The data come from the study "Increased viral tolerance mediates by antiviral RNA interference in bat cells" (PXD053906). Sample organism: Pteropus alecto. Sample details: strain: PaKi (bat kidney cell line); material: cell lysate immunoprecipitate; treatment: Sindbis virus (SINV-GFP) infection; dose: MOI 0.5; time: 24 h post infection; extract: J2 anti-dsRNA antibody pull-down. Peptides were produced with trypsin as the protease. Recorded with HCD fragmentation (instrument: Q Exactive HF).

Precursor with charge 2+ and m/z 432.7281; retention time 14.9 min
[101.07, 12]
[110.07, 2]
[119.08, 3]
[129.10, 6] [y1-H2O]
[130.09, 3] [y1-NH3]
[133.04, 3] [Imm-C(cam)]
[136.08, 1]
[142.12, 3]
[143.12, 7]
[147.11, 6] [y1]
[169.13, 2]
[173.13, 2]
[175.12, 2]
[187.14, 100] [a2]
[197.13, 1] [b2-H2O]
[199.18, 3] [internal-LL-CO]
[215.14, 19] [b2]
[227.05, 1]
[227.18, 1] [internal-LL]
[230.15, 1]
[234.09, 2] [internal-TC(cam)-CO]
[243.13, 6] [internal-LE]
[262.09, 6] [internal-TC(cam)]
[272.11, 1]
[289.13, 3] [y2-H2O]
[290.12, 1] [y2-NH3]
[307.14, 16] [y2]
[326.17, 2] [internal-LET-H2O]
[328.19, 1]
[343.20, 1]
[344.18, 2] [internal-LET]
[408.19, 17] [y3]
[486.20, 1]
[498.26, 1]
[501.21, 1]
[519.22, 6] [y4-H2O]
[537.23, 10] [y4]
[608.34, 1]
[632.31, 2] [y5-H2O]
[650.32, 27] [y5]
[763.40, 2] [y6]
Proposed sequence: TLLETC(cam)K
Chance of being right: 99%
Modifications: carbamidomethylation on C6
Calculated monoisotopic mass: 863.4423 Da
Mass error: -0.7 ppm
Cleavages seen: 6 of 6
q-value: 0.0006
Observed mass: 863.442 Da
Order taken from the database: none